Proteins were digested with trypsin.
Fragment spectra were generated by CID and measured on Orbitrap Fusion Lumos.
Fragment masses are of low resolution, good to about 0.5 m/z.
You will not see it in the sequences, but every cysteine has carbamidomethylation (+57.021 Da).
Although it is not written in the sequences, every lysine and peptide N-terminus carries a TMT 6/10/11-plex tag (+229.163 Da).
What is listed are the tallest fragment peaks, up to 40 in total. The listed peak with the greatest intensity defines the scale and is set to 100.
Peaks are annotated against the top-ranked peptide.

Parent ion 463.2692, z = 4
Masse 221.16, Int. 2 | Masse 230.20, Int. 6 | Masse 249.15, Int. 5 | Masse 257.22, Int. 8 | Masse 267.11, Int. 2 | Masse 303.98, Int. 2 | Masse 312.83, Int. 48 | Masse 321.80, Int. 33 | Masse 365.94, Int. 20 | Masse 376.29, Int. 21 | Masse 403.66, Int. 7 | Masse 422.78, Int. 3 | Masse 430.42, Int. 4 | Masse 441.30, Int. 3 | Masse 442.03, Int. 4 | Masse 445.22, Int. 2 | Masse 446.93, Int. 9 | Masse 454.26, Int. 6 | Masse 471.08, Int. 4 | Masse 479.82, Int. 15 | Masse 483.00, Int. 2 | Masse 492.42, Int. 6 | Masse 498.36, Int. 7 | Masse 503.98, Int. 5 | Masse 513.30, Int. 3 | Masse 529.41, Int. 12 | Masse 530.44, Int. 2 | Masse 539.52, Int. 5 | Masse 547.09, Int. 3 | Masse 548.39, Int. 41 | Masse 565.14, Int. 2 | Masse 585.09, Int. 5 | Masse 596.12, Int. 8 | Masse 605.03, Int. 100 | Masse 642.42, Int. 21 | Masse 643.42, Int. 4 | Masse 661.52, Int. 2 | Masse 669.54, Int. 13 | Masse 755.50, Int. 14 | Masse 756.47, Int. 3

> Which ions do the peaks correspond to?
y2++	257.22
y3++ or b4++	321.80
y7+++	365.94
y1	376.29
y5++	422.78
b2	430.42
b6++	446.93
y6++	479.82
y2	513.30
b3	529.41
b3 iso1	530.44
y7++	548.39
y8++ or b9++	605.03
y3 or b4	642.42
b10++	669.54
b5	755.50
b5 iso1	756.47

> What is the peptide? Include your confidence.
LSVLIHNSDEHK 99%

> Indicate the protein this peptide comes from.
Structural maintenance of chromosomes protein 4 (SMC4, Q9NTJ3), residues 142 to 153.

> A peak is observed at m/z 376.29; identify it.
m/z 376.29 represents y1, namely the last residue (K), charge 1+.